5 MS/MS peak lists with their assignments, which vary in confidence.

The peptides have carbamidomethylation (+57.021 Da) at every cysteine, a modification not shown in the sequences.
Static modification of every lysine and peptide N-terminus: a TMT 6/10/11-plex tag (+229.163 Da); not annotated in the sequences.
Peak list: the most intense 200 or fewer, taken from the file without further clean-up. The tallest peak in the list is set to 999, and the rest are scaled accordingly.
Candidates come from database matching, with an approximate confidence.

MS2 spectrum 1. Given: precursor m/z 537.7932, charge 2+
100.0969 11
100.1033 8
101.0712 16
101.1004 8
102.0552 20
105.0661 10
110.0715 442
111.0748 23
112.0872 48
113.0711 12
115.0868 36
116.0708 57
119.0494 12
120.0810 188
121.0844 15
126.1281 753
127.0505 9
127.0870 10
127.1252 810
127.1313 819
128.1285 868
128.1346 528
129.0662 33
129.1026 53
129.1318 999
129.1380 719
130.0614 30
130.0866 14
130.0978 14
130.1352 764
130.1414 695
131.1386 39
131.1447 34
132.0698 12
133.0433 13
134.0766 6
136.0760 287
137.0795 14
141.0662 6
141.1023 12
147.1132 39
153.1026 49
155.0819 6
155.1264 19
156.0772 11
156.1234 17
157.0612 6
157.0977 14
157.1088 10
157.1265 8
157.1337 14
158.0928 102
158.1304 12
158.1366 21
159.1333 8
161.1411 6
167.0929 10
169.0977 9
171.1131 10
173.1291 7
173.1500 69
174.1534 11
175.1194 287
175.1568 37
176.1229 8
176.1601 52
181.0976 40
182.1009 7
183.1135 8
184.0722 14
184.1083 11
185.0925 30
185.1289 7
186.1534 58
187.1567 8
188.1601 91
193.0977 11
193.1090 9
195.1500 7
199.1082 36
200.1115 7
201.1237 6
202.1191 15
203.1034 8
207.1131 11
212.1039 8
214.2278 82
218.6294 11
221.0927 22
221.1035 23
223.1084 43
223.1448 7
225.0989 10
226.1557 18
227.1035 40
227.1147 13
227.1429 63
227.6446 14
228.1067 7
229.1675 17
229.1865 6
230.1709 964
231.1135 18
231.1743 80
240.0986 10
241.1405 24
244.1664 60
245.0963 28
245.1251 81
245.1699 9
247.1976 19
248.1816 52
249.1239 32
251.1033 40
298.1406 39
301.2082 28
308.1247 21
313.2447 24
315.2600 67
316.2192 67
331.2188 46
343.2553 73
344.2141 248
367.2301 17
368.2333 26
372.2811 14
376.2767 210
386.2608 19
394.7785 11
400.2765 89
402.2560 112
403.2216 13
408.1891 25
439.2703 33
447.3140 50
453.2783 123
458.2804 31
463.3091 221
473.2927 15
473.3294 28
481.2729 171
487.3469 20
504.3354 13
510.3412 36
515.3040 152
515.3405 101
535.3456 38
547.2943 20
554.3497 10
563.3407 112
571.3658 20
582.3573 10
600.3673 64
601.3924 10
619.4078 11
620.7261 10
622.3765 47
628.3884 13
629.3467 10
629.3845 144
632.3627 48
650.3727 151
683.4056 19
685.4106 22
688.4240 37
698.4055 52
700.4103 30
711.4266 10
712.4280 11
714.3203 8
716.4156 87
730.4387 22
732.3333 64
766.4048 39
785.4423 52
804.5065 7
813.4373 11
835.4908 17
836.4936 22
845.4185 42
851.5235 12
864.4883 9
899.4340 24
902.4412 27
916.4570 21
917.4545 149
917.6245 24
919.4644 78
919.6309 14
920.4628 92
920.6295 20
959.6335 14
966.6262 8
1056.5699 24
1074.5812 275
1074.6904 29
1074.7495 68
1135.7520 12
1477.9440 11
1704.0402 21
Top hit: LGYSYSR
Confidence: 45%
Next best: none
Peak identities: reporter (129.13); tag ion (230.17); reporter (128.13); reporter (127.13); reporter (127.13); reporter (130.14); reporter (126.13); reporter (129.14); reporter (130.14); reporter (128.13); Y immonium (136.08); y1 (175.12); precursor (1074.58); b4 (650.37); b3 (563.34); y1-NH3 (158.09); b2 (400.28); y2-NH3 (245.13); tag ion M+1 (231.17); b1 (343.26); a1 (315.26); y6 (732.33); a5 (785.44); R-NH3 immonium (112.09); b4-H2O (632.36); a4 (622.38); reporter (131.14); a3 (535.35); reporter (131.14); y3-NH3 (408.19); Y immonium M+1 (137.08); a2 (372.28); b5 (813.44); y1-H2O (157.11); y1 M+1 (176.12); y6-H2O (714.32)

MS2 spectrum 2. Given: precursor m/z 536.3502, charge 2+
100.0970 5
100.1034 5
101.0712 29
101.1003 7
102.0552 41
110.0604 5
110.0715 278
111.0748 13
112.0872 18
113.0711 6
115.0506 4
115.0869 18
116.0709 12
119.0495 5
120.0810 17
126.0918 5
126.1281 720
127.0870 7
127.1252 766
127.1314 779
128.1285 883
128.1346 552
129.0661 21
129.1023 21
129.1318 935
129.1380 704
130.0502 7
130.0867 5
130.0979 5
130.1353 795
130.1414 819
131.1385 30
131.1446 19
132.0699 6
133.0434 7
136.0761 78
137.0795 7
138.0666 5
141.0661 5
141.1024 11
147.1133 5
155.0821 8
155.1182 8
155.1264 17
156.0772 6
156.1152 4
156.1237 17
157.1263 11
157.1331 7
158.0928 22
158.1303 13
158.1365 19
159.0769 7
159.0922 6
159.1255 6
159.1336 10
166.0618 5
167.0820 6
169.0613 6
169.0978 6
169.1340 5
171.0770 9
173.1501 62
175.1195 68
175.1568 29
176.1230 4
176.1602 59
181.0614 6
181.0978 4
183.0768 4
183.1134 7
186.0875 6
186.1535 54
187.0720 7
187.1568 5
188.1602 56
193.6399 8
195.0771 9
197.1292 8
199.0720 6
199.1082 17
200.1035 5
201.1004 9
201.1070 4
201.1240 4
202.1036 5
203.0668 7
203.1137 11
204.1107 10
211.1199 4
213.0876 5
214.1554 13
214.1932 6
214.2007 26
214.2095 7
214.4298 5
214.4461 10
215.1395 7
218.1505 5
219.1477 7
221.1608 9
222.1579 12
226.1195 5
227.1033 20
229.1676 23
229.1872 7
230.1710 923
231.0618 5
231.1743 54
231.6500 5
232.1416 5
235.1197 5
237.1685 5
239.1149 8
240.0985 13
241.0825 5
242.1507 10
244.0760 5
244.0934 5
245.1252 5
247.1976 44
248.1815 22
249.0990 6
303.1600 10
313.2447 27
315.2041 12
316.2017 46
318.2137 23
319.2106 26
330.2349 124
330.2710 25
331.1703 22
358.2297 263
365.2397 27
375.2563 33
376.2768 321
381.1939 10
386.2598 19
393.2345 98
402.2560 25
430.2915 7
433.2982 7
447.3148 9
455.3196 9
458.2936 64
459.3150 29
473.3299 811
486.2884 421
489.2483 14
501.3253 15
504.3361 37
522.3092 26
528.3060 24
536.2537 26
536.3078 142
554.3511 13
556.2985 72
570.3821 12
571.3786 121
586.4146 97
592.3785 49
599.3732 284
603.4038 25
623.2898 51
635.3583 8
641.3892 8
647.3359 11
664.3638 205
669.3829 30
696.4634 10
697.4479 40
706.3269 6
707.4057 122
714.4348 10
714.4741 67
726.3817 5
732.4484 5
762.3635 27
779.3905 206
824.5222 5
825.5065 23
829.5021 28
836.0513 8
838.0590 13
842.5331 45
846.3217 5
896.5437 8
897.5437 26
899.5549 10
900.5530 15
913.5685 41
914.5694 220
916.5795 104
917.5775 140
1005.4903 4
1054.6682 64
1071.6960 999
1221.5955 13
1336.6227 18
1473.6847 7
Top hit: not identified

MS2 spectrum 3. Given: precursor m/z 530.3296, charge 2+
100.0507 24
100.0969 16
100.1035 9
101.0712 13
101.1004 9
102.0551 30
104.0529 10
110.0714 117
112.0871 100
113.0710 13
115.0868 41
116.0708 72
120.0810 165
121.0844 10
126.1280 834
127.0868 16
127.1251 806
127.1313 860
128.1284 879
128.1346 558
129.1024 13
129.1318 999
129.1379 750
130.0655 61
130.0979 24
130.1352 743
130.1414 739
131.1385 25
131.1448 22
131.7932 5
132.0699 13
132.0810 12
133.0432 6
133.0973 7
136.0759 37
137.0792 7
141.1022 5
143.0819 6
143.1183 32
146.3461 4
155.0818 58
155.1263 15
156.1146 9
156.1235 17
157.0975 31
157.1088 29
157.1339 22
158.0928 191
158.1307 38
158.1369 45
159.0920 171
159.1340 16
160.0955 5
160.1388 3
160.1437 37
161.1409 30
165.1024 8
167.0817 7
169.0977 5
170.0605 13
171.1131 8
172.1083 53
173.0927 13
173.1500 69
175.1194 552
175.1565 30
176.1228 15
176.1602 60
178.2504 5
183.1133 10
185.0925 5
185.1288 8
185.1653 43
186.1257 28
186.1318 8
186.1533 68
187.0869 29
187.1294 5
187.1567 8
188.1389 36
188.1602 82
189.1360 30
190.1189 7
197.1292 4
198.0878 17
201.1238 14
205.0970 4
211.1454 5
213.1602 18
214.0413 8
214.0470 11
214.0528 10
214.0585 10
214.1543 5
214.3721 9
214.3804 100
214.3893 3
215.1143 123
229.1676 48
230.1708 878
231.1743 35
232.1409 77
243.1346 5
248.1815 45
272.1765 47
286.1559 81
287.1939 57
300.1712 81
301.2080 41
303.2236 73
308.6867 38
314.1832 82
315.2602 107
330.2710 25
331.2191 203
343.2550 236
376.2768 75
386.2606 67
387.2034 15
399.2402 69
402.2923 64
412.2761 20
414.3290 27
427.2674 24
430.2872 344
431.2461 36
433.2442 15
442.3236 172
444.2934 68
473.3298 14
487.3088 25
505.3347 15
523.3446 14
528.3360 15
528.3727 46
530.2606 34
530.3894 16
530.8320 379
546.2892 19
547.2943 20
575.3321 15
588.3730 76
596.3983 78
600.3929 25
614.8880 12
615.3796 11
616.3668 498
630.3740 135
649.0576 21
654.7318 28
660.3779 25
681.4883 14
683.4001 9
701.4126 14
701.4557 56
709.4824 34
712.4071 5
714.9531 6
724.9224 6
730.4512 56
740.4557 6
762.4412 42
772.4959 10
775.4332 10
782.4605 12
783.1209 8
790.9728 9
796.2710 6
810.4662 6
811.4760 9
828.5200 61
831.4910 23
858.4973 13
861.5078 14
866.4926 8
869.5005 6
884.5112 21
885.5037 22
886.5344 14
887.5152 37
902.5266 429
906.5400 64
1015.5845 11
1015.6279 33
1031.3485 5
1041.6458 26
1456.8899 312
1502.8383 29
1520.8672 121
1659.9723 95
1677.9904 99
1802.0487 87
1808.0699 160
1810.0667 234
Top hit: TVWLVGR
Confidence: 45%
Next best: none
Peak identities: reporter (129.13); reporter (128.13); tag ion (230.17); reporter (127.13); reporter (126.13); reporter (127.13); reporter (129.14); reporter (130.14); reporter (130.14); reporter (128.13); y1 (175.12); b3 (616.37); b2 (430.29); b1 (331.22); y1-NH3 (158.09); W immonium (159.09); y5 (630.37); y2-NH3 (215.11); R-NH3 immonium (112.09); y3-NH3 (314.18); y2 (232.14); a3 (588.37); a1 (303.22); internal-VWL (399.24); y4 (444.29); a2 (402.29); b5 (828.52); tag ion M+1 (231.17); y1-H2O (157.11); reporter (131.14); y4-NH3 (427.27); reporter (131.14); b2-H2O (412.28); y1 M+1 (176.12); W immonium M+1 (160.10)

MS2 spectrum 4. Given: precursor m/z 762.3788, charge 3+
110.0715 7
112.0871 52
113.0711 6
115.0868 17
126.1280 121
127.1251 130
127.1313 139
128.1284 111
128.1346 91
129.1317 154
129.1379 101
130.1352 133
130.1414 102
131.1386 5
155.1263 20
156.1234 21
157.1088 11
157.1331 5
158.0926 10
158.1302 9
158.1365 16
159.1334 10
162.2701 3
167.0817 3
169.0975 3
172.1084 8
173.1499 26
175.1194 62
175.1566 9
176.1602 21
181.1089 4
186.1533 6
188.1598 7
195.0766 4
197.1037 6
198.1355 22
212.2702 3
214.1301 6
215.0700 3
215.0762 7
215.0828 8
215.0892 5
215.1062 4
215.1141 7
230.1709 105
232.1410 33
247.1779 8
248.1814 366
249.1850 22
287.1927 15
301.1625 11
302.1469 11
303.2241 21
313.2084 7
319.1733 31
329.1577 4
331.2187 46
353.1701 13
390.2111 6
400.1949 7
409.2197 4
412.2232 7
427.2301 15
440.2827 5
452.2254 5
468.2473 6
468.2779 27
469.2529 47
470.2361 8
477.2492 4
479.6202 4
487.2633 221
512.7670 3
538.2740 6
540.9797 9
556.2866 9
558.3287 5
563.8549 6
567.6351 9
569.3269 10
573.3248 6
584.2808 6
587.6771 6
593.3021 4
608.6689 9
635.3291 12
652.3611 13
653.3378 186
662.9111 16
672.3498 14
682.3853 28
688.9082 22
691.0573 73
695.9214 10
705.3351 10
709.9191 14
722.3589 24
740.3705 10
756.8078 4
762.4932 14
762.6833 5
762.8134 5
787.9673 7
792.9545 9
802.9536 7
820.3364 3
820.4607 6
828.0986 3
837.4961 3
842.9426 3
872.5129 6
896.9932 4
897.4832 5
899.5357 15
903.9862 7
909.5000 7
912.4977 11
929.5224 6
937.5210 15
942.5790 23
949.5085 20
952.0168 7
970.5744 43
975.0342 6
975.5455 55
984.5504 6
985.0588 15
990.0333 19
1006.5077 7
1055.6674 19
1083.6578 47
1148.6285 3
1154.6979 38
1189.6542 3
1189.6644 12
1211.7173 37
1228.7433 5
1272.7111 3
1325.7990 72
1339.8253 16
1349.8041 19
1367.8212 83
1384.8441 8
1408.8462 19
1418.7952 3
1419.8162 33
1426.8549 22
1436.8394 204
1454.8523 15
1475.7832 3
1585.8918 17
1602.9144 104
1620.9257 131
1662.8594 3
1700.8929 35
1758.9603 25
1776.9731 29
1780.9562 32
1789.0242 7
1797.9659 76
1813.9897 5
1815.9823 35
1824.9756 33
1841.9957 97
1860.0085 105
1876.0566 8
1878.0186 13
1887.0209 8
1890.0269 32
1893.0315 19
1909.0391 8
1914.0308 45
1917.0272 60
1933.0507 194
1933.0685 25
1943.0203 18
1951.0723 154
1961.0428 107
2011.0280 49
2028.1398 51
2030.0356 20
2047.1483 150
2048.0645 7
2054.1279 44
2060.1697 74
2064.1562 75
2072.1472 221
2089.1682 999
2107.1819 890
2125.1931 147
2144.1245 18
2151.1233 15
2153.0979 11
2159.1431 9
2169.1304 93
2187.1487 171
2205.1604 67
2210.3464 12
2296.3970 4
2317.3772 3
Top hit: none found

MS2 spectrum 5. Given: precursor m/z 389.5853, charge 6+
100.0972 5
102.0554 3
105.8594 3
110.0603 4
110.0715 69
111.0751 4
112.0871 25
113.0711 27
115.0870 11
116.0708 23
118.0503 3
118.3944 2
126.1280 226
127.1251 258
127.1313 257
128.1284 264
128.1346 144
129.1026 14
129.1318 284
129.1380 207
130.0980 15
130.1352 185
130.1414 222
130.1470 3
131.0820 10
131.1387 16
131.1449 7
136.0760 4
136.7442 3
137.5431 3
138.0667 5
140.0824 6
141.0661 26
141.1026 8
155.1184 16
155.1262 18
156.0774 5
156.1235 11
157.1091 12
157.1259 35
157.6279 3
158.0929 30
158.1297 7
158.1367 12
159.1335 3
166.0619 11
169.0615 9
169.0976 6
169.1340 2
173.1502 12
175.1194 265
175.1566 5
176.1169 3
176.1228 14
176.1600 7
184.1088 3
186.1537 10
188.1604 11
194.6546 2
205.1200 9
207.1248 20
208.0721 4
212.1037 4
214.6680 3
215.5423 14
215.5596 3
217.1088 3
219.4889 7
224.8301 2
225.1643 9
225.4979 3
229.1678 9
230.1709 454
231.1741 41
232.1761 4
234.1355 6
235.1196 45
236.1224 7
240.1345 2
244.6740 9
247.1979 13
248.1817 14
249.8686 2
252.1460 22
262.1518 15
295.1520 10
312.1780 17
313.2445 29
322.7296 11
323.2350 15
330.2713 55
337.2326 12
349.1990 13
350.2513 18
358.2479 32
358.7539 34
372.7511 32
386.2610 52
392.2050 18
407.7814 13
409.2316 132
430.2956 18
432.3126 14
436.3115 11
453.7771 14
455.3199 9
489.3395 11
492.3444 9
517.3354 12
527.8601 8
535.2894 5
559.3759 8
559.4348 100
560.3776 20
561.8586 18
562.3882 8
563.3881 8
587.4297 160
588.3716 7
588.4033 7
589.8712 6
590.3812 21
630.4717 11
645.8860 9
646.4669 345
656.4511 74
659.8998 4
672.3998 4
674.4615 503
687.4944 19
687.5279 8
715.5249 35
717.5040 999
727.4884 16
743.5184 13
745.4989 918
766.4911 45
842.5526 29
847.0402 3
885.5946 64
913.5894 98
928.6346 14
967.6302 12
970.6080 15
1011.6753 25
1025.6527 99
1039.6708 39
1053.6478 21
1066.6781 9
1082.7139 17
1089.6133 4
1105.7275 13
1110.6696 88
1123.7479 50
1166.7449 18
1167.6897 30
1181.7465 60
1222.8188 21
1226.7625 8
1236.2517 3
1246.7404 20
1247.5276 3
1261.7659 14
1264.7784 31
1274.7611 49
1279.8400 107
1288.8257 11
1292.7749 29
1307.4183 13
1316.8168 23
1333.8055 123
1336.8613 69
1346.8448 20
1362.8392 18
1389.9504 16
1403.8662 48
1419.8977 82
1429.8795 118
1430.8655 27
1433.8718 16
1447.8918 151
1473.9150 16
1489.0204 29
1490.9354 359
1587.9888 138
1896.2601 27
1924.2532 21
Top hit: no confident match

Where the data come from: Source organism: Homo sapiens. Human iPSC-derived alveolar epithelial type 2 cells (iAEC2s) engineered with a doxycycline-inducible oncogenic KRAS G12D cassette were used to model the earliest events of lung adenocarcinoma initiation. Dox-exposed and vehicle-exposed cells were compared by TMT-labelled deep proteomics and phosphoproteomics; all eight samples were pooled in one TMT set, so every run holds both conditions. Peptides were produced with trypsin as the protease. Measurements were performed with Q Exactive HF-X as the instrument. These are deconvoluted peaks, so an ion of higher charge, the precursor included, can appear at its 1+ m/z.